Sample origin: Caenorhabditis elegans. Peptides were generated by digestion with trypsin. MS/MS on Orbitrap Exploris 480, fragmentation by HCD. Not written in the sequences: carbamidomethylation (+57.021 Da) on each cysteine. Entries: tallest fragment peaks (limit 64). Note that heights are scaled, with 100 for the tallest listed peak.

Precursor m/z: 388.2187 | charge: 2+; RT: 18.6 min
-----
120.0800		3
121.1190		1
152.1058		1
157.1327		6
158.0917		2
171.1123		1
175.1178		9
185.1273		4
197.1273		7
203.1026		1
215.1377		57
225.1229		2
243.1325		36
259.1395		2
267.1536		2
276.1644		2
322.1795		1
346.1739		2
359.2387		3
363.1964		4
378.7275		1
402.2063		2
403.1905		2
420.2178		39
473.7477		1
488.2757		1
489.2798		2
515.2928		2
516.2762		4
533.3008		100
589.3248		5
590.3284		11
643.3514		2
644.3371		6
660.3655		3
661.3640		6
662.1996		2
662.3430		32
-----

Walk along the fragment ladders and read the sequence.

Precursor: m/z 388.2187; charge: 2+; neutral mass: 774.423 Da.

The y series is read from the C-terminus and starts from water plus a proton (19.018):
y1 175.1178: +156.1000 = R
y2 276.1644: +101.0466 = T
y3 363.1964: +87.0320 = S
y4 420.2178: +57.0214 = G
y5 533.3008: +113.0830 = L/I
y6 662.3430: +129.0422 = E
Interval from the last y ion to the full peptide (MH+): 113.09 = L/I

Result: LELGSTR, 774.424 Da (calculated). Note that the steps do not separate L from I.

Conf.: 99%
Peaks accounted for:
| m/z | ion |
|---|---|
| 175.1178 | y1 |
| 276.1644 | y2 |
| 363.1964 | y3 |
| 420.2178 | y4 |
| 533.3008 | y5 |
| 267.1536 | y5^2+ |
| 662.3430 | y6 |
| 243.1325 | b2 |
| 158.0917 | y1-17 |
| 259.1395 | y2-17 |
| 346.1739 | y3-17 |
| 402.2063 | y4-18 |
| 403.1905 | y4-17 |
| 515.2928 | y5-18 |
| 516.2762 | y5-17 |
| 644.3371 | y6-18 |
| 225.1229 | b2-18 |
| 215.1377 | a2 |
| 171.1123 | LG internal |